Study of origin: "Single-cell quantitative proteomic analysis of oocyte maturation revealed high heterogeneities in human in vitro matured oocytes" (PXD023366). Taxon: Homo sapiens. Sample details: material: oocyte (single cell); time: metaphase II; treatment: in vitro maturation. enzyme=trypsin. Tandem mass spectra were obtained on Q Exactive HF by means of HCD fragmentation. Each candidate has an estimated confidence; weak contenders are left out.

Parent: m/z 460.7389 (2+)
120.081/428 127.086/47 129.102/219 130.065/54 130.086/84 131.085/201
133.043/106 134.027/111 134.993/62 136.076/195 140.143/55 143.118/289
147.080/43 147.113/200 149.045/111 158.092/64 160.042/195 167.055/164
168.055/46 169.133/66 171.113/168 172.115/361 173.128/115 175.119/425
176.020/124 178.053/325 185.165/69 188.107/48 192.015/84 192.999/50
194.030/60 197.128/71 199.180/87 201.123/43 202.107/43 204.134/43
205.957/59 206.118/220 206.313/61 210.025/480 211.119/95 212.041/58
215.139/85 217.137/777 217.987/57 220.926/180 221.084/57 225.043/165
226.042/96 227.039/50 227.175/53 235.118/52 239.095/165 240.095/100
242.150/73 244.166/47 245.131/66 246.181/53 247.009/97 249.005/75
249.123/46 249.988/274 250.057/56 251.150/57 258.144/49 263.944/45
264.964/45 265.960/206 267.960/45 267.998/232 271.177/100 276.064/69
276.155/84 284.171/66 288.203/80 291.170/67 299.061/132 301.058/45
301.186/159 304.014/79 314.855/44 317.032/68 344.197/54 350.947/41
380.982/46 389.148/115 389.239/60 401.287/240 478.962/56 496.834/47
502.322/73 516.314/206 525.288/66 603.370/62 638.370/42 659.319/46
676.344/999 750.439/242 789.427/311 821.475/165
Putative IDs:
  MLC(+57.02)DLLR | 99%
Modified residues: carbamidomethylation on C3 | Precursor error: +1.4 ppm | Precursor neutral mass: 919.463 Da
Annotation: 175.12 (y1 +R), 288.20 (y2 +L), 401.29 (y3 +L), 516.31 (y4 +D), 676.34 (y5 +C(+57.02)), 789.43 (y6 +L), 245.13 (b2 +ML), 158.09 (y1-NH3), 271.18 (y2-NH3), 659.32 (y5-NH3), 217.14 (a2), 389.15 (int LC(+57.02)D), 133.04 (imm(C(cam)))